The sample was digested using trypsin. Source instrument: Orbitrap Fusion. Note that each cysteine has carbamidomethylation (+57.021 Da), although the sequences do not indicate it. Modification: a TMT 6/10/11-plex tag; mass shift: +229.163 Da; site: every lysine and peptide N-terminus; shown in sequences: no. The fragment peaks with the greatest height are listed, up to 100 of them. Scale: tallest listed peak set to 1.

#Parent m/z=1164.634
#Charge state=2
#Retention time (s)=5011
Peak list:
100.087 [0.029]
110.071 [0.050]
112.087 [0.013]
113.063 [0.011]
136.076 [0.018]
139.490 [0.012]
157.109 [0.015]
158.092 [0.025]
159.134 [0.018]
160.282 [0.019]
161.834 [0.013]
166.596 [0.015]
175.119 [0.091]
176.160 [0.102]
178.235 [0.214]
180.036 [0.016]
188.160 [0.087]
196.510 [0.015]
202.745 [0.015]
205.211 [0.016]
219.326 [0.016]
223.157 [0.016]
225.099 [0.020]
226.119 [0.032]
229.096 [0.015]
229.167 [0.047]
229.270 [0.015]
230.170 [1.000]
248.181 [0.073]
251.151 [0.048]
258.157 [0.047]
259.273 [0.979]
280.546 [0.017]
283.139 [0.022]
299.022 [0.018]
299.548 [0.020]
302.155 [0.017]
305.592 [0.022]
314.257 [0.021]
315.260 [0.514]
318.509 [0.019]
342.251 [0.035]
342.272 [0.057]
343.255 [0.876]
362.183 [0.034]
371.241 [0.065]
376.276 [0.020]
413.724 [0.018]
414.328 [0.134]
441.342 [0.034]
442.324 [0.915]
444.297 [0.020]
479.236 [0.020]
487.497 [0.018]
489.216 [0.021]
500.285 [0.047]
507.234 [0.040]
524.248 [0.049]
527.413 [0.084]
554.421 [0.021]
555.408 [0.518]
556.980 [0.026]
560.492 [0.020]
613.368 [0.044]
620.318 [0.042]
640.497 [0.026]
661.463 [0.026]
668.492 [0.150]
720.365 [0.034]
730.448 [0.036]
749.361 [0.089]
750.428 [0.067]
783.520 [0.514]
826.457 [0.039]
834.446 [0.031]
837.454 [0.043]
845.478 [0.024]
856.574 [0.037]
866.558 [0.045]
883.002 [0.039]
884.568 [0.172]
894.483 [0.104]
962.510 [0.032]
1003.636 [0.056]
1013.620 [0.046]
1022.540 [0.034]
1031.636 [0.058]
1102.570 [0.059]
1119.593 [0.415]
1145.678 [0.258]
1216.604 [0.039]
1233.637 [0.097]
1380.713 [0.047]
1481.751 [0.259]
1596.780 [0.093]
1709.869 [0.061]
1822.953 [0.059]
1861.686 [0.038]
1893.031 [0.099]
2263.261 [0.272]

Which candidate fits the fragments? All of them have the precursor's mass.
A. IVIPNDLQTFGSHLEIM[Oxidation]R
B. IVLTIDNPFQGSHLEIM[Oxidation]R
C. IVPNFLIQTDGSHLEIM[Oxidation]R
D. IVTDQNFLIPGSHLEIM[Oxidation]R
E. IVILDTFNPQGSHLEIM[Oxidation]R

Option E.

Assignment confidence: secure, 99%
Fragment ions: cleaved tag 230.170; b2 442.324; b1 343.255; b3 555.408; b5 783.520; a1 315.260; y10-CH4SO 1119.593; y13-CH4SO 1481.751; b8 1145.678; b6 884.568; b4 668.492; a2 414.328; y8-CH4SO 894.483; y11-CH4SO 1233.637; y14-CH4SO 1596.780; y1 175.119; a3 527.413; y6-CH4SO 750.428; y3-CH4SO 371.241; y15-CH4SO 1709.869; y16-CH4SO 1822.953; b7 1031.636; a7 1003.636; immonium H 110.071; internal HL 251.151; y12-CH4SO 1380.713; y2-CH4SO 258.157; y4-CH4SO 500.285; b7-H2O 1013.620; b6-H2O 866.558; y5-CH4SO 613.368; y7-CH4SO 837.454; internal PQGSHL 620.318; internal PQGSH 507.234; b13++ 826.457; b14++ 883.002; a6 856.574; y9-CH4SO 1022.540; internal PQ 226.119; a4 640.497; y1-NH3 158.092; internal PQG 283.139; internal SH 225.099; internal HL-CO 223.157; y1-H2O 157.109; immonium R-NH3 112.087